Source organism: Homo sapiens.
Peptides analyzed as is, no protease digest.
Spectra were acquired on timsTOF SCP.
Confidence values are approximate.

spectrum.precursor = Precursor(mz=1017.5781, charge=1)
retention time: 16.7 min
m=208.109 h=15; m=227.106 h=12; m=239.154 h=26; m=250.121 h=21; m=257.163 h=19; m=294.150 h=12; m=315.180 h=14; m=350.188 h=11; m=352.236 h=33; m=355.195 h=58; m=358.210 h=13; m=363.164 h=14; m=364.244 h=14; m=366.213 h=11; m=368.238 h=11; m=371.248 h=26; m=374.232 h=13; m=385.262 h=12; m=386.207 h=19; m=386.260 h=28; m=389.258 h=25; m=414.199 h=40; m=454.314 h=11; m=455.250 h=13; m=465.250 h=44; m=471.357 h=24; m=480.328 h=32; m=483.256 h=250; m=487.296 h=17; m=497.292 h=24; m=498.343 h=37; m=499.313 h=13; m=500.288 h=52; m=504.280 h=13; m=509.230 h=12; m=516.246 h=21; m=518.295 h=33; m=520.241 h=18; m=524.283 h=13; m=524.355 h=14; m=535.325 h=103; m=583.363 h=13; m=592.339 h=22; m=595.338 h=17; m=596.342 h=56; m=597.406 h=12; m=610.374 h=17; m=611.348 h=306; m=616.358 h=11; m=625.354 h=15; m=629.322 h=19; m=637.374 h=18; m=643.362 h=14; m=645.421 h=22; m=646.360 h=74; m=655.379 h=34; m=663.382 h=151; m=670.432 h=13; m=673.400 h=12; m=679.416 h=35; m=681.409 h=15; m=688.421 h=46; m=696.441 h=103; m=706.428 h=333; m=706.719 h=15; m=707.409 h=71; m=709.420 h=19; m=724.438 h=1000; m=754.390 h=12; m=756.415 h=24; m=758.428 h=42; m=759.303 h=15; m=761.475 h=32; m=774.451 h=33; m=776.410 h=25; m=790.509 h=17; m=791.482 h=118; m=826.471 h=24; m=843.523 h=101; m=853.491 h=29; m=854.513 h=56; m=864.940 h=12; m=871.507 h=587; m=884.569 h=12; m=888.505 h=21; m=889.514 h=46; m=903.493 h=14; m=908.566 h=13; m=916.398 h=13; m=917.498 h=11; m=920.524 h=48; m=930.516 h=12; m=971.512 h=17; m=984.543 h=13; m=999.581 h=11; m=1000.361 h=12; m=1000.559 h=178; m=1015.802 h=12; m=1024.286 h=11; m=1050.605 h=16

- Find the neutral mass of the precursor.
  Neutral mass: 1016.571 Da; formula: (m/z − 1.00728) × 1.

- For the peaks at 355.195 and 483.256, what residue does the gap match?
  The gap comes to 128.061. The residue that fits is glutamine (Q), residue mass 128.059.

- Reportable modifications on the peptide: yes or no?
  The answer is no.

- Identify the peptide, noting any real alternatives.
  PEKQKLFQ
Estimated confidence: confident, 99%
Alternatives: none found

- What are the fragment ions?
  227.11 [b2], 257.16 [int. KQ], 294.15 [y2], 355.20 [b3], 385.26 [int. KQK], 386.21 [int. EKQ], 389.26 [int. KLF], 465.25 [b4-H2O], 483.26 [b4], 498.34 [int. KQKL], 518.30 [y4-NH3], 535.33 [y4], 583.36 [a5], 611.35 [b5], 646.36 [y5-NH3], 663.38 [y5], 696.44 [a6], 706.43 [b6-H2O], 707.41 [b6-NH3], 724.44 [b6], 774.45 [y6-NH3], 791.48 [y6], 843.52 [a7], 853.49 [b7-H2O], 871.51 [b7], 903.49 [y7-NH3], 920.52 [y7], 999.58 [parent-H2O], 1000.56 [parent-NH3]

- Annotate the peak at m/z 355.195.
  The ion b3 gives the peak at m/z 355.195; it corresponds to the first 3 residues (PEK), charge 1+.